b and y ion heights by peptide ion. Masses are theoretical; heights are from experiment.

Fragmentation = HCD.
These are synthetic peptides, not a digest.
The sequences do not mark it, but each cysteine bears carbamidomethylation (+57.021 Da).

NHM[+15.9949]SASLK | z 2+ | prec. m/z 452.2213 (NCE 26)
147.113: 440 "y1+"
252.109: 859 "b2+"
260.197: 120 "y2+"
322.626: 20 "b6++"
347.229: 80 "y3+"
395.200: 999 "y7++"
399.145: 100 "b3+"
418.266: 70 "y4+"
486.177: 40 "b4+"
505.298: 310 "y5+"
557.214: 90 "b5+"
644.246: 200 "b6+"
652.333: 769 "y6+"
757.330: 130 "b7+"
789.392: 30 "y7+"

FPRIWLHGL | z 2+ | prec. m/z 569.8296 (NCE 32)
132.102: 60 "y1+"
189.123: 30 "y2+"
245.128: 10 "b2+"
326.182: 300 "y3+"
350.700: 20 "b5++"
401.230: 40 "b3+"
407.242: 20 "b6++"
439.266: 50 "y4+"
475.772: 260 "b7++"
496.295: 80 "y8++"
504.282: 210 "b8++"
514.314: 50 "b4+"
625.346: 20 "y5+"
700.393: 200 "b5+"
738.430: 30 "y6+"
813.477: 999 "b6+"
894.531: 40 "y7+"
950.536: 50 "b7+"
991.584: 30 "y8+"
1007.557: 20 "b8+"

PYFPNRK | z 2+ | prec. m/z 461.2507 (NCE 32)
147.113: 20 "y1+"
257.658: 40 "y4++"
261.123: 649 "b2+"
303.214: 20 "y2+"
331.193: 60 "y5++"
408.192: 60 "b3+"
412.724: 30 "y6++"
417.257: 30 "y3+"
514.310: 919 "y4+"
661.378: 999 "y5+"
824.441: 589 "y6+"

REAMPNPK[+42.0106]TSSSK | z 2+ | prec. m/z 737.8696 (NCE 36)
147.113: 200 "y1+"
234.145: 230 "y2+"
286.151: 50 "b2+"
321.177: 150 "y3+"
357.188: 70 "b3+"
408.209: 240 "y4+"
488.229: 310 "b4+"
509.257: 180 "y5+"
534.269: 60 "b9++"
699.324: 999 "b6+"
776.415: 240 "y7+"
796.377: 80 "b7+"
966.483: 240 "b8+"
987.511: 140 "y9+"
1067.530: 80 "b9+"
1154.562: 80 "b10+"
1241.594: 70 "b11+"

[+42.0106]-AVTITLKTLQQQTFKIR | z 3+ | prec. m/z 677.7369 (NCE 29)
175.119: 290 "y1+"
213.123: 340 "b2+"
288.203: 100 "y2+"
314.171: 490 "b3+"
332.711: 60 "y5++"
416.298: 40 "y3+"
427.255: 90 "b4+"
524.799: 60 "y8++"
528.303: 70 "b5+"
563.366: 70 "y4+"
581.341: 70 "y9++"
631.864: 120 "y10++"
664.414: 140 "y5+"
695.912: 310 "y11++"
752.454: 290 "y12++"
792.473: 120 "y6+"
802.978: 999 "y13++"
859.520: 539 "y14++"
910.044: 709 "y15++"
920.531: 110 "y7+"
959.578: 60 "y16++"
1048.590: 40 "y8+"
1262.722: 70 "y10+"

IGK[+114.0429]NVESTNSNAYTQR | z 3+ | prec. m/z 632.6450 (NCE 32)
171.113: 60 "b2+"
175.119: 160 "y1+"
284.148: 20 "y4++"
303.178: 130 "y2+"
313.685: 20 "b5++"
378.206: 40 "b6++"
404.225: 589 "y3+"
413.251: 160 "b3+"
527.294: 80 "b4+"
567.289: 999 "y4+"
572.783: 40 "b10++"
626.362: 220 "b5+"
638.326: 779 "y5+"
665.323: 20 "b12++"
752.369: 579 "y6+"
755.405: 210 "b6+"
839.401: 629 "y7+"
842.437: 90 "b7+"
943.484: 90 "b8+"
953.444: 410 "y8+"
1054.491: 90 "y9+"
1057.527: 20 "b9+"
1141.523: 160 "y10+"
1144.559: 20 "b10+"
1270.566: 30 "y11+"

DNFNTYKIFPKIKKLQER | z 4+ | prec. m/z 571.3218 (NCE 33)
175.119: 120 "y1+"
230.077: 390 "b2+"
304.162: 30 "y2+"
337.203: 40 "y5++"
377.146: 40 "b3+"
380.580: 240 "y9+++"
401.251: 110 "y6++"
429.603: 90 "y10+++"
432.220: 100 "y3+"
457.793: 150 "y7++"
467.298: 30 "y11+++"
509.996: 70 "y12+++"
521.840: 140 "y8++"
545.304: 270 "y4+"
564.350: 130 "y13+++"
570.367: 999 "y9++"
592.236: 20 "b5+"
598.033: 230 "y14+++"
636.047: 370 "y15+++"
643.901: 390 "y10++"
673.399: 310 "y5+"
685.070: 599 "y16+++"
700.443: 360 "y11++"
723.084: 60 "y17+++"
764.490: 200 "y12++"
801.494: 200 "y6+"
846.022: 130 "y13++"
896.546: 70 "y14++"
914.578: 110 "y7+"
953.567: 30 "y15++"
996.479: 40 "b8+"
1139.726: 50 "y9+"

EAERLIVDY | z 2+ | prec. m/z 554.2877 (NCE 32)
182.081: 999 "y1+"
201.087: 20 "b2+"
297.108: 759 "y2+"
300.161: 20 "b5++"
396.177: 50 "y3+"
486.231: 100 "b4+"
599.315: 220 "b5+"
712.399: 659 "b6+"
778.446: 30 "y6+"
811.467: 629 "b7+"
907.488: 100 "y7+"
926.494: 669 "b8+"
978.525: 30 "y8+"

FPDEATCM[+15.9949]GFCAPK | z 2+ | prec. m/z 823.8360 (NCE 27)
147.113: 60 "y1+"
244.166: 739 "y2+"
245.128: 150 "b2+"
315.203: 200 "y3+"
360.155: 190 "b3+"
475.233: 180 "y4+"
489.198: 280 "b4+"
544.222: 40 "y9++"
560.235: 240 "b5+"
622.302: 50 "y5+"
644.262: 20 "y11++"
661.283: 80 "b6+"
679.323: 200 "y6+"
701.775: 50 "y12++"
750.302: 999 "y13++"
821.313: 50 "b7+"
826.359: 120 "y7+"
968.349: 40 "b8+"
986.389: 290 "y8+"
1025.370: 50 "b9+"
1087.437: 509 "y9+"
1158.474: 380 "y10+"
1172.439: 60 "b10+"
1287.517: 170 "y11+"
1332.469: 60 "b11+"
1402.544: 300 "y12+"
1403.506: 370 "b12+"

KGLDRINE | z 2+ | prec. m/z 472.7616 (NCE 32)
186.124: 40 "b2+"
299.208: 40 "b3+"
414.235: 60 "b4+"
531.289: 360 "y4+"
646.315: 290 "y5+"
759.400: 210 "y6+"
816.421: 999 "y7+"

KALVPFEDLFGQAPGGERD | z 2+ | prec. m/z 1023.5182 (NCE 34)
200.139: 120 "b2+"
290.146: 60 "y2+"
313.223: 280 "b3+"
412.292: 999 "b4+"
476.210: 20 "y4+"
509.345: 20 "b5+"
533.231: 20 "y5+"
630.284: 270 "y6+"
631.294: 70 "y12++"
656.413: 10 "b6+"
701.321: 110 "y7+"
785.456: 10 "b7+"
817.876: 60 "y15++"
829.380: 30 "y8+"
867.410: 10 "y16++"
886.401: 140 "y9+"
900.483: 20 "b8+"
1033.470: 100 "y10+"
1146.554: 120 "y11+"
1261.581: 40 "y12+"

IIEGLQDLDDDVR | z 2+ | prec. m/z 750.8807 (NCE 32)
175.119: 160 "y1+"
227.175: 679 "b2+"
274.187: 999 "y2+"
356.218: 90 "b3+"
389.214: 200 "y3+"
413.239: 310 "b4+"
488.223: 40 "y8++"
504.241: 250 "y4+"
526.324: 40 "b5+"
544.765: 10 "y9++"
619.268: 330 "y5+"
637.797: 20 "y11++"
654.382: 10 "b6+"
694.339: 20 "y12++"
732.352: 430 "y6+"
769.409: 20 "b7+"
847.379: 639 "y7+"
975.438: 539 "y8+"
1088.522: 150 "y9+"
1145.543: 639 "y10+"
1274.586: 739 "y11+"
1387.670: 60 "y12+"

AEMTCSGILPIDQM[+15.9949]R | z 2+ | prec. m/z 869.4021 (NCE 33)
175.119: 80 "y1+"
201.087: 310 "b2+"
322.154: 30 "y2+"
332.127: 90 "b3+"
433.175: 120 "b4+"
450.213: 210 "y3+"
565.240: 120 "y4+"
593.206: 20 "b5+"
678.324: 20 "y5+"
680.238: 10 "b6+"
737.259: 60 "b7+"
775.377: 999 "y6+"
850.343: 50 "b8+"
888.461: 400 "y7+"
963.427: 20 "b9+"
1001.545: 60 "y8+"
1058.566: 160 "y9+"
1145.598: 180 "y10+"
1305.629: 90 "y11+"
1406.677: 40 "y12+"

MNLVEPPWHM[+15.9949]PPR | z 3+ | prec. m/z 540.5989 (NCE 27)
175.119: 30 "y1+"
246.091: 260 "b2+"
359.175: 110 "b3+"
369.224: 90 "y3+"
458.243: 20 "b4+"
468.729: 80 "y7++"
516.260: 40 "y4+"
517.255: 999 "y8++"
581.777: 90 "y9++"
631.311: 120 "y10++"
653.319: 50 "y5+"
687.853: 180 "y11++"
744.874: 90 "y12++"
781.391: 20 "b7+"
936.451: 40 "y7+"
1033.504: 80 "y8+"